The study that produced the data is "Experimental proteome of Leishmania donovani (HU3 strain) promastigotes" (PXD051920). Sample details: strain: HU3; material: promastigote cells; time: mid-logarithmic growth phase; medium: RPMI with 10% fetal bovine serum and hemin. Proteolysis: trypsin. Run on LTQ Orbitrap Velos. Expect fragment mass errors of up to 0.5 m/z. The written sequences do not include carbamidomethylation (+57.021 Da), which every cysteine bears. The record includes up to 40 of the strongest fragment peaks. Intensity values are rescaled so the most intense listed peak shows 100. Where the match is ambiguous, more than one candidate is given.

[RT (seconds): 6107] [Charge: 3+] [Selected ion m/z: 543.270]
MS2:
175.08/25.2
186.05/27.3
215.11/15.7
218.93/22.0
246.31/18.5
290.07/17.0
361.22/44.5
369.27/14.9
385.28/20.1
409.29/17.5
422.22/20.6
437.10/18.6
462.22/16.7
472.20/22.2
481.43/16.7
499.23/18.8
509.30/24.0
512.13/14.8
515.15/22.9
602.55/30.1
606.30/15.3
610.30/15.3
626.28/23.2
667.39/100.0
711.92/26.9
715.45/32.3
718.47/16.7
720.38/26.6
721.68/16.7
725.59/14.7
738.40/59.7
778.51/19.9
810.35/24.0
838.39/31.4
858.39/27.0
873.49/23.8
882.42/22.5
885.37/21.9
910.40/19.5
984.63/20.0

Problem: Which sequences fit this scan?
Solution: ANGYTHVFAGTSAFGK
Posterior probability: 0.99
Not ruled out: -

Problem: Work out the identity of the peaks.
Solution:
186.05	b2 or y2-H2O
215.11	a3
422.22	y4
472.20	b9-H2O++
481.43	b9++
509.30	y5
610.30	y6
626.28	b6-H2O
667.39	y7
720.38	y8-H2O
738.40	y8
885.37	y9
984.63	y10